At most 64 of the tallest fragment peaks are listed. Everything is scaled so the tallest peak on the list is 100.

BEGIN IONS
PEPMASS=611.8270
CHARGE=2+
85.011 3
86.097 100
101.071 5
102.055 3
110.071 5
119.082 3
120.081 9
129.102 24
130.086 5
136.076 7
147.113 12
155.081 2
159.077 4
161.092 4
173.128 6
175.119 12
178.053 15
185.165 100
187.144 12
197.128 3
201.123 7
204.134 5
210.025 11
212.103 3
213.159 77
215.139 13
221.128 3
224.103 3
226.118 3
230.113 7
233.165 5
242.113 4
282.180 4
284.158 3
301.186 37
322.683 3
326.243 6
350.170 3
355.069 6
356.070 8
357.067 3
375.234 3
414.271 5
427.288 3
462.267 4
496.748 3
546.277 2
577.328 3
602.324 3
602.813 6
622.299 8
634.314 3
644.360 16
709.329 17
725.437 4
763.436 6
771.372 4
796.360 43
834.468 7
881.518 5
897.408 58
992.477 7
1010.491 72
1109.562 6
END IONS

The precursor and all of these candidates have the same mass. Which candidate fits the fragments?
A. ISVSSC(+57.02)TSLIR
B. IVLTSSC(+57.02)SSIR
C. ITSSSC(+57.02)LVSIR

Option B: IVLTSSC(+57.02)SSIR. Series b and y, matched ions: 3 for A, 12 for B and 5 for C.

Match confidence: 0.99
Fragment ions:
- L/I immonium, 86.097
- internal SI-CO, 173.128
- y(1), 175.119
- a(2), 185.165
- internal LT-CO, 187.144
- internal LT-H2O, 197.128
- internal SI, 201.123
- b(2), 213.159
- internal LT, 215.139
- b(3), 326.243
- y(3), 375.234
- b(4), 427.288
- y(4), 462.267
- y(9)-H2O²⁺, 496.748
- y(10)-H2O²⁺, 546.277
- y(5), 622.299
- y(6), 709.329
- y(7), 796.360
- y(8), 897.408
- y(9)-H2O, 992.477
- y(9), 1010.491
- y(10), 1109.562